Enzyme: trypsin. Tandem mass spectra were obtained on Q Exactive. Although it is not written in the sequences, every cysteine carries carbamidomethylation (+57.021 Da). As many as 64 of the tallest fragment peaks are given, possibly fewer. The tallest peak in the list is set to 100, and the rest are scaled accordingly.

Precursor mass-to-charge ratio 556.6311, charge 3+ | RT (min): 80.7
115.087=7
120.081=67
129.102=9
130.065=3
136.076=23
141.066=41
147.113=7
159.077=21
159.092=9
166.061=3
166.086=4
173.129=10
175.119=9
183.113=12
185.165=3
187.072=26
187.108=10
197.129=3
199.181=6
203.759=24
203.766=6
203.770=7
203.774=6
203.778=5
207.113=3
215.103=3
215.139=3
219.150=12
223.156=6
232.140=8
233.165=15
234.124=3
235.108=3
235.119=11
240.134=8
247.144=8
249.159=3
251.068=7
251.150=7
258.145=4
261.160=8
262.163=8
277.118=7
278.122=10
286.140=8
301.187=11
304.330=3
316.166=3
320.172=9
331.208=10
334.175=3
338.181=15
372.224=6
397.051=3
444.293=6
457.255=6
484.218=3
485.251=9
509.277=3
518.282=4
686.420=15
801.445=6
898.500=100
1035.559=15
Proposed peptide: ADVFSIHPDELIVGR (prob. 99%)
Chemical formula: C75H118N20O23 | Calculated monoisotopic mass: 1666.8679 Da | Matched intensity: 58% | Observed mass: 1666.871 Da | Order taken from the database: A1-D2, F4-I6, E10-L11
Explained peaks: 120.08 -> immonium F; 159.08 -> a(2); 175.12 -> y(1); 187.07 -> b(2); 187.11 -> internal DV-CO; 207.11 -> internal FS-CO; 215.10 -> internal DV; 219.15 -> internal VF-CO; 223.16 -> internal IH-CO; 232.14 -> y(2); 235.11 -> internal FS; 235.12 -> internal HP; 247.14 -> internal VF; 251.15 -> internal IH; 258.15 -> a(3); 286.14 -> b(3); 316.17 -> internal VFS-H2O; 320.17 -> internal SIH-H2O; 331.21 -> y(3); 334.18 -> internal VFS; 338.18 -> internal SIH; 444.29 -> y(4); 485.25 -> internal FSIH; 509.28 -> y(9)-H2O^2; 518.28 -> y(9)^2; 686.42 -> y(6); 801.45 -> y(7); 898.50 -> y(8); 1035.56 -> y(9)